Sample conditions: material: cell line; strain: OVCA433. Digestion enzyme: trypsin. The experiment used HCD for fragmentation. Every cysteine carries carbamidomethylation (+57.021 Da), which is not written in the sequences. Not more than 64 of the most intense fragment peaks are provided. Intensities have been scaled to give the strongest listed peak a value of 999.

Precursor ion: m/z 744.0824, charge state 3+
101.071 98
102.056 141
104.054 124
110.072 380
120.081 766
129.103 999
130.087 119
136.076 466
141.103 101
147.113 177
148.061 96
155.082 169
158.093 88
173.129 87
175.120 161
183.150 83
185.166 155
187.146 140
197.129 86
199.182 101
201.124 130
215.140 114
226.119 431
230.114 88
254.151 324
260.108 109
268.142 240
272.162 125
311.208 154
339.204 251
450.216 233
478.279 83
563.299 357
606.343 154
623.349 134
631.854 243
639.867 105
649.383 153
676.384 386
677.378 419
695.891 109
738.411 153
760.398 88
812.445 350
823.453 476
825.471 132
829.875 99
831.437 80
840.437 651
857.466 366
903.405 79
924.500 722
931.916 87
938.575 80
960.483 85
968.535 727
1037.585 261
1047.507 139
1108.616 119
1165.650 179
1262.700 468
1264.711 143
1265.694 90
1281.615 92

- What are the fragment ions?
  {"101.071": "imm. Q", "104.054": "imm. M", "120.081": "imm. F", "136.076": "imm. Y", "155.082": "int PG", "158.093": "y1-NH3", "173.129": "int LS-CO", "175.120": "y1", "187.146": "int LT-CO", "197.129": "int LT-H2O", "201.124": "int LS", "215.140": "int LT", "226.119": "int PGA", "268.142": "b2", "339.204": "int PLQ", "450.216": "y4", "478.279": "b4", "563.299": "y5", "606.343": "b5", "631.854": "y12²⁺", "649.383": "a6", "676.384": "y6", "677.378": "b6", "738.411": "precursor-NH3³⁺", "812.445": "a7", "823.453": "y7", "825.471": "b15-H2O²⁺", "840.437": "b7", "924.500": "y8", "968.535": "b8", "1037.585": "y9", "1108.616": "y10", "1165.650": "y11", "1262.700": "y12"}

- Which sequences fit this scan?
  - (-17.03)-QRPLQAYKPGALTFLLSMGR - high, 99%

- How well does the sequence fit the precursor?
  Referenced to the computed m/z of 744.0770, the error is +7.2 ppm.